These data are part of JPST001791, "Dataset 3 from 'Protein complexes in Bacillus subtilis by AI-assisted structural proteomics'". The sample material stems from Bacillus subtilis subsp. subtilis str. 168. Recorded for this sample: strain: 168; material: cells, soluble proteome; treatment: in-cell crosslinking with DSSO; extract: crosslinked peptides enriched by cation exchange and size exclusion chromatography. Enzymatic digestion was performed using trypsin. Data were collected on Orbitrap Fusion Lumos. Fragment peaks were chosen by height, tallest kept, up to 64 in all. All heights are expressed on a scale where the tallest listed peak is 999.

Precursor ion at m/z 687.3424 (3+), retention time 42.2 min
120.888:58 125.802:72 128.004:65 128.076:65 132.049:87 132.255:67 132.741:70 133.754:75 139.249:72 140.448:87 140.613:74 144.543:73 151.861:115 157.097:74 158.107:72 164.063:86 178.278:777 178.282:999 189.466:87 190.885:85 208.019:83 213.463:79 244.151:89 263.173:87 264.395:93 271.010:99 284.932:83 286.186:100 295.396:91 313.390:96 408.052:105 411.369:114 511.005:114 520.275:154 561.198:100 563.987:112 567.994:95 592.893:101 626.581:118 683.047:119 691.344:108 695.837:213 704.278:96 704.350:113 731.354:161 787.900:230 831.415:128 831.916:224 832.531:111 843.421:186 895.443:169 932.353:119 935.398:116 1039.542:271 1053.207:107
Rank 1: AAQQSLAFGM(ox)PVSIEHTEK
ID confidence: highly likely
Competing matches: none
Molecular formula: C89H142N24O30S | Monoisotopic mass: 2059.0044 Da | Precursor mass error: +0.5 ppm | Matched intensity: 23% | Cleavages seen: 7 of 18 | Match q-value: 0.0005 | From protein: Uncharacterized oxidoreductase YrbE (yrbE, O05389) | Residues: 320-338 | Species: Bacillus subtilis | Residues the ladder does not order: A1-Q3, F8-M10, P11-V12, S13-K19
Fragment ions: 1039.542 -> y9; 787.900 -> y14²⁺; 831.916 -> y15²⁺ M+1; 695.837 -> y12²⁺; 843.421 -> y7; 895.443 -> y16²⁺; 731.354 -> y13²⁺; 520.275 -> y9²⁺; 831.415 -> y15²⁺